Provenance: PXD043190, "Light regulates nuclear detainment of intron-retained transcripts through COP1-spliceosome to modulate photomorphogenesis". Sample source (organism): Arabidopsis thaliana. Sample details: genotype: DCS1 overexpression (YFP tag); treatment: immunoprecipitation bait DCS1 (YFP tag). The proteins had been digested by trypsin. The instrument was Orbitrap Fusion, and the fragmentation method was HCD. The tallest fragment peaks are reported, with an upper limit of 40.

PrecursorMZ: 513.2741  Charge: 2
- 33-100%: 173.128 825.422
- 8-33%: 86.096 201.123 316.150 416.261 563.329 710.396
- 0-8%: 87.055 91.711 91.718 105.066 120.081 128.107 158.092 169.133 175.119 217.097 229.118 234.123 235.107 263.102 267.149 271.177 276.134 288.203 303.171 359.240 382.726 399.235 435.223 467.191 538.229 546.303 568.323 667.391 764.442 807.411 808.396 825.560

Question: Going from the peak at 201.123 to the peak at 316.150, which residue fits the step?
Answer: Here the gap is 115.027, a match for aspartate (D) with its residue mass of 115.027.

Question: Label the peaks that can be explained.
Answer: 175.119: y1, 288.203: y2, 359.240: y3, 416.261: y4, 563.329: y5, 710.396: y6, 825.422: y7, 201.123: b2, 316.150: b3, 158.092: y1-NH3, 271.177: y2-NH3, 399.235: y4-NH3, 546.303: y5-NH3, 807.411: y7-H2O, 808.396: y7-NH3, 173.128: a2, 229.118: int. ID, 235.107: int. DF-CO, 263.102: int. DF, 276.134: int. FGA, 467.191: int. DFFG, 86.096: imm. L/I, 120.081: imm. F

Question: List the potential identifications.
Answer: SIDFFGALR
Estimated confidence: almost certain, 99%
Not ruled out: none close